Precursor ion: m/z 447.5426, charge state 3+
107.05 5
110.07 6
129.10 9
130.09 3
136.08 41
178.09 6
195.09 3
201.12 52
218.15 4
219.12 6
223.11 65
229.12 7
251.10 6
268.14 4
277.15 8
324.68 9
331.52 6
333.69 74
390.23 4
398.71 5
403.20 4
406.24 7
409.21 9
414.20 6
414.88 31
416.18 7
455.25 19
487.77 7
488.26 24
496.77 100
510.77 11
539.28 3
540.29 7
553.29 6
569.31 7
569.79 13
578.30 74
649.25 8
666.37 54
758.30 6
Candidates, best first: no reliable match
Measured neutral mass: 1339.606 Da

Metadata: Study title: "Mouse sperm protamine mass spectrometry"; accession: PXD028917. The sample originates from Mus musculus. Sample conditions: material: sperm; extract: acid-extracted protein, gel band of protamine 1 and 2. Instrument of acquisition: Q Exactive.